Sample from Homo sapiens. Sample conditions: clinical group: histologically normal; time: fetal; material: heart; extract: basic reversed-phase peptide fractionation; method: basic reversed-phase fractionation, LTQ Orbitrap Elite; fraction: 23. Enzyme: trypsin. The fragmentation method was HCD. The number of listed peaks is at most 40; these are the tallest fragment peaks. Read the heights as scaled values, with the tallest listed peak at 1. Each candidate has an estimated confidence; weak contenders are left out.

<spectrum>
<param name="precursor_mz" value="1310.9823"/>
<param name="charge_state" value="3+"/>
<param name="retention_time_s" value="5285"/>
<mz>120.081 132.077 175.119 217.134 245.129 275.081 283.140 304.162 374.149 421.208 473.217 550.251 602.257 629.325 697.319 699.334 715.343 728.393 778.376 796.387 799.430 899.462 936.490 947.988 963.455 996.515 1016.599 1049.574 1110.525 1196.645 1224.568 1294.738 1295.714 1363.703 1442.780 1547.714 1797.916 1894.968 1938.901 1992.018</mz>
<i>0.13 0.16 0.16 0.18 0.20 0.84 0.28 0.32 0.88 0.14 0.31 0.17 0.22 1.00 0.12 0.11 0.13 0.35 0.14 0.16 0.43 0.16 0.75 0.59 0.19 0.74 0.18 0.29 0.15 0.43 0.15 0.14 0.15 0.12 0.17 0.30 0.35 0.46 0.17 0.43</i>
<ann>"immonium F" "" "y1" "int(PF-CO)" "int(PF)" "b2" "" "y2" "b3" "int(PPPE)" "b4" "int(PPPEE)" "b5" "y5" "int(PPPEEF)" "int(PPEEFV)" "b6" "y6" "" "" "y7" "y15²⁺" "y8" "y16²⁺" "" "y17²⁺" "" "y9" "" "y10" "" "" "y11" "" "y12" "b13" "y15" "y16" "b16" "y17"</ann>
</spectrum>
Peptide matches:
#1 NC[+57.0215]VVELNFGQKEEPFFPPPEEFVFIHAVPVEER selected as M+1 (prob. 90%)
Modifications: carbamidomethylation on C2; Formula: C183H265N43O52S; Intensity explained: 87%; Bond coverage: 19 of 32; Species: Homo sapiens; Precursor neutral mass: 3929.925 Da (M+1 peak)